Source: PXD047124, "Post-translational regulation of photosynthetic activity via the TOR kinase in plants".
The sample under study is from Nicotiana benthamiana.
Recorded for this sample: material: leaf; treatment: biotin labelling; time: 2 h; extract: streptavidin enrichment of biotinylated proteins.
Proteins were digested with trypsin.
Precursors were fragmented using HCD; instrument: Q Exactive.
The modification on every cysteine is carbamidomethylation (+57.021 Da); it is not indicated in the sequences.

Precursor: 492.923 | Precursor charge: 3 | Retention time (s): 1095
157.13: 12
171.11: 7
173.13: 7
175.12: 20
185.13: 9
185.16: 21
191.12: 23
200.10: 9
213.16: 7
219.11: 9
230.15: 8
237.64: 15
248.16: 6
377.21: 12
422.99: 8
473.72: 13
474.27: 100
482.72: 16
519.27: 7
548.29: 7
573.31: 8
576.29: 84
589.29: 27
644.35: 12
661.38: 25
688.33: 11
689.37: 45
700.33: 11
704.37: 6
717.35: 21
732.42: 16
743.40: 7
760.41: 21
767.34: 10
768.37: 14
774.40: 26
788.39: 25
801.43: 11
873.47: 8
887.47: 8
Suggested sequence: RFSQGLAQDPTTR
Probability: 0.99
Mods: none; Share of listed intensity explained: 67%; From protein: Photosystem I P700 chlorophyll a apoprotein A2 (psaB, Q3C1H9); Observed mass: 1475.747 Da; Cleavage: one end was not made by the enzyme; Order not fixed by the main ion series: R1-Q4
Fragment matches: 474.27: y4, 576.29: b5, 689.37: b6, 589.29: y5, 661.38: a6, 788.39: y7, 760.41: b7, 717.35: y6, 175.12: y1, 732.42: a7, 237.64: y4^2, 377.21: y3, 157.13: internal LA-CO, 700.33: y6-NH3, 200.10: internal AQ, 185.13: internal LA, 548.29: a5, 171.11: internal GL, 519.27: b4